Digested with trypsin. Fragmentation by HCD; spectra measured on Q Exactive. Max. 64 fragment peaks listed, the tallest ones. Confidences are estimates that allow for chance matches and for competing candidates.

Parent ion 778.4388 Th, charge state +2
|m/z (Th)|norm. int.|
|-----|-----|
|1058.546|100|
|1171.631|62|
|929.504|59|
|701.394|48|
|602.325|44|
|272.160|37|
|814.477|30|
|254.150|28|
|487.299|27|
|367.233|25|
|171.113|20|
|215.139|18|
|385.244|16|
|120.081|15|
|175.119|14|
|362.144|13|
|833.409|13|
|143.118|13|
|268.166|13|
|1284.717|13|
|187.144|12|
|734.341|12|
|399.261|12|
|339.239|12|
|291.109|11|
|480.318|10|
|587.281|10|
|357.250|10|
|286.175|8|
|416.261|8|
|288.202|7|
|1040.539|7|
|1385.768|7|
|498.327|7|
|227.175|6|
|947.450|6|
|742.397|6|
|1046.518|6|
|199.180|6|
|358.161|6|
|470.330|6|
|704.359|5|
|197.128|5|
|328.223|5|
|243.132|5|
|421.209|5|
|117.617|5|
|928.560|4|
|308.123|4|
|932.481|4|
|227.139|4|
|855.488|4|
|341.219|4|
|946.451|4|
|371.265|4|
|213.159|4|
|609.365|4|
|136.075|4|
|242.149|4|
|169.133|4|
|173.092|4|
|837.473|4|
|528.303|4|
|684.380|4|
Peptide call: VATLLEDLVDAQLR, 0.99
Modified residues: none | Elemental formula: C68H118N18O23 | Explained intensity: 82% | Cleavages seen: 12 of 13 | Observed mass: 1554.863 Da | Residues the ladder does not order: V1-A2
Peak identities: 143.118 [a2]; 171.113 [b2]; 173.092 [AT internal]; 175.119 [y1]; 187.144 [TL-CO internal]; 197.128 [TL-H2O internal]; 199.180 [LL-CO internal]; 213.159 [LV internal]; 215.139 [TL internal]; 227.175 [LL internal]; 242.149 [QL internal]; 243.132 [LE internal]; 254.150 [b3-H2O]; 268.166 [ATL-H2O internal]; 272.160 [b3]; 286.175 [ATL internal]; 288.202 [y2]; 328.223 [TLL internal]; 357.250 [a4]; 358.161 [LED internal]; 367.233 [b4-H2O]; 385.244 [b4]; 399.261 [ATLL internal]; 416.261 [y3]; 470.330 [a5]; 480.318 [b5-H2O]; 487.299 [y4]; 498.327 [b5]; 602.325 [y5]; 609.365 [b6-H2O]; 701.394 [y6]; 742.397 [b7]; 814.477 [y7]; 837.473 [b8-H2O]; 855.488 [b8]; 929.504 [y8]; 1040.539 [y9-H2O]; 1058.546 [y9]; 1171.631 [y10]; 1284.717 [y11]; 1385.768 [y12]